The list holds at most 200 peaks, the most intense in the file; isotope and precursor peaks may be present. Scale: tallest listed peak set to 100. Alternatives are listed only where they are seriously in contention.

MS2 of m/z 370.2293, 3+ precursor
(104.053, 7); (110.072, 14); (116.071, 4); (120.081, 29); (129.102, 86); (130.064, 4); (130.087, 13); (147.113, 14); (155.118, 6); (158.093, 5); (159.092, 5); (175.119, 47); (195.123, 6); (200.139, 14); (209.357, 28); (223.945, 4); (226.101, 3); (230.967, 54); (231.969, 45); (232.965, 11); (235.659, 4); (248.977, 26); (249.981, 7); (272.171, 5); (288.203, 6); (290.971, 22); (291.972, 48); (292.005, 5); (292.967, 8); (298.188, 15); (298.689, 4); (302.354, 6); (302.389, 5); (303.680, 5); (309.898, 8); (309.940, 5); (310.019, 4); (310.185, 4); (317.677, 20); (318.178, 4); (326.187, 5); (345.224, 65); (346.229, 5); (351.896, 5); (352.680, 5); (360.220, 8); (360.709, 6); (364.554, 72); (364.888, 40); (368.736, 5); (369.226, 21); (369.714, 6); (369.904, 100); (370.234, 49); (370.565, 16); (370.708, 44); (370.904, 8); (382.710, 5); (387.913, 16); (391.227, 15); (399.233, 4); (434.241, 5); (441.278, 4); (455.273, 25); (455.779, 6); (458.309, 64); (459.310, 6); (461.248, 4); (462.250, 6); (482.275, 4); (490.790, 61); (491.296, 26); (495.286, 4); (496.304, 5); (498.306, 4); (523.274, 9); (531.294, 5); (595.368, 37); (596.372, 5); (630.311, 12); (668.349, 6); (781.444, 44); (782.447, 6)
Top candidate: KAKWHLGIR, 99%
Theoretical neutral mass: 1107.6665 Da
Matched intensity: 44%
Residues the ladder does not order: none
Annotated peaks:
p-NH3 3+: 364.554
y3: 345.224
y4: 458.309
y8 2+: 490.790
y1: 175.119
y6: 781.444
p-NH3 3+ isotope: 364.888
y5: 595.368
y8 2+ isotope: 491.296
y7 2+: 455.273
b5-NH3 2+: 317.677
y5 2+: 298.188
y6 2+: 391.227
imm. H: 110.072
b2: 200.139
internal-AKWH: 523.274
y7 2+ isotope: 455.779
y6 isotope: 782.447
y2: 288.203
y4 isotope: 459.310
b4-H2O: 496.304
y3 isotope: 346.229
y5 isotope: 596.372
y6-NH3 2+: 382.710
imm. W: 159.092
y1-NH3: 158.093
b5 2+: 326.187
b5-NH3 2+ isotope: 318.178
y5 2+ isotope: 298.689
y4-NH3: 441.278
y8-NH3 2+: 482.275

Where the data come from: The sample was prepared from Homo sapiens. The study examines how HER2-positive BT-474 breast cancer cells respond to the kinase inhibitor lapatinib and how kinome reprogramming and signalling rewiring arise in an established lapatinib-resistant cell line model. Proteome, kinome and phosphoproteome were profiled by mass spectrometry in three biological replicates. The sample: material: cultured breast cancer cells. The peptides result from digestion with trypsin. Fragmentation method: HCD.